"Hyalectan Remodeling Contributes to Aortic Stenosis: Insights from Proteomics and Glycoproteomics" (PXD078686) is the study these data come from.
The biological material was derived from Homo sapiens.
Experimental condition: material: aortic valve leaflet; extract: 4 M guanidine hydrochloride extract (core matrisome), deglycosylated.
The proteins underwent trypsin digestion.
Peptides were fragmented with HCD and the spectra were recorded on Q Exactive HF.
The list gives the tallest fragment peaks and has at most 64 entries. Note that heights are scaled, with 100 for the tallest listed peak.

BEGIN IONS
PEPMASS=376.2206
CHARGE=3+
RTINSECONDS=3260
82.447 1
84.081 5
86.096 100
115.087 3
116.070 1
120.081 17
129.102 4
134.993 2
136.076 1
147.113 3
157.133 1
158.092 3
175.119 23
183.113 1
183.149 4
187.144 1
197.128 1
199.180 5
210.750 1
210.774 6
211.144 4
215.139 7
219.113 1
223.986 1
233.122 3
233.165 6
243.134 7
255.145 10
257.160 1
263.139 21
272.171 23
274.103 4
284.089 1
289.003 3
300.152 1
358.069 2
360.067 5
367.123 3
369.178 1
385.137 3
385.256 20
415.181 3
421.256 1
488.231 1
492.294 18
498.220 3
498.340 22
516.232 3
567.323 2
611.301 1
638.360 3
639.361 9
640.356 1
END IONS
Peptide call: LEGDTLIIPR
Est. probability: 99%
Runners-up: none
Mods: none; Formula: C50H87N13O16; Calculated mass: 1125.6394 Da; Precursor mass error: +0.5 ppm; Backbone bonds with an ion: 8 of 9; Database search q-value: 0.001; From protein: Basement membrane-specific heparan sulfate proteoglycan core protein (HSPG2, P98160); Location: 3258-3267; Residues the ladder does not order: L1-E2
Peak identities:
m/z 86.096: imm L/I
m/z 158.092: y1-NH3
m/z 175.119: y1
m/z 183.149: int(IP-CO)
m/z 211.144: int(IP)
m/z 215.139: a2
m/z 243.134: b2
m/z 255.145: y2-NH3
m/z 272.171: y2
m/z 274.103: int(GDT)
m/z 300.152: b3
m/z 385.256: y3
m/z 415.181: b4
m/z 488.231: a5
m/z 498.220: b5-H2O
m/z 498.340: y4
m/z 516.232: b5
m/z 611.301: b6-H2O